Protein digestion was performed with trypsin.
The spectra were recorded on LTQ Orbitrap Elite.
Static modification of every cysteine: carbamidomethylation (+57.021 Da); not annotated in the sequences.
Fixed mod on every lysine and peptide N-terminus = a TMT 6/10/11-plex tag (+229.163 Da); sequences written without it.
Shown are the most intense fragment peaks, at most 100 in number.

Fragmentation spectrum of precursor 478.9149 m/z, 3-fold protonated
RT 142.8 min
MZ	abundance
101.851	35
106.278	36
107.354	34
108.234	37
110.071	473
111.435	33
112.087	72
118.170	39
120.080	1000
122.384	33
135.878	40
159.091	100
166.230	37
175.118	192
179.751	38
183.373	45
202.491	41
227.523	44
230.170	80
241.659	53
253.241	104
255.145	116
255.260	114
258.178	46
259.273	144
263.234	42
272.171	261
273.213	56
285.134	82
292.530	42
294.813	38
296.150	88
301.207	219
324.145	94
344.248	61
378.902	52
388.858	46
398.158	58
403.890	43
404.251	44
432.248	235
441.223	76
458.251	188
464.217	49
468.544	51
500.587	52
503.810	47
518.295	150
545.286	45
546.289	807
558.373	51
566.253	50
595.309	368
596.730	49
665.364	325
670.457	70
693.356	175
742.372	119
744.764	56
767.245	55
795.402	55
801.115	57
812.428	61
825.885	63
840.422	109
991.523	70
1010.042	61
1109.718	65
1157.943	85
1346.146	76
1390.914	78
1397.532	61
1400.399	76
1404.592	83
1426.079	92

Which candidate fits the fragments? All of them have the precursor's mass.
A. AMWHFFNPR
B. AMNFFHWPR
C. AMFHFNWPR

Which one? B, AMNFFHWPR. The b and y ions that match come to 4 for A, 10 for B and 5 for C.

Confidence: firm, 99%
What each peak is: y1 = 175.118 | y2 = 272.171 | y3 = 458.251 | y4 = 595.309 | y5 = 742.372 | b1 = 301.207 | b2 = 432.248 | b3 = 546.289 | b4 = 693.356 | b5 = 840.422 | y2-NH3 = 255.145 | y3-NH3 = 441.223 | a1 = 273.213 | a2 = 404.251 | a3 = 518.295 | a4 = 665.364 | a5 = 812.428 | int(FH) = 285.134 | int(HW-CO) = 296.150 | int(HW) = 324.145 | imm(H) = 110.071 | imm(R-NH3) = 112.087 | imm(F) = 120.080 | imm(W) = 159.091 | cleaved tag = 230.170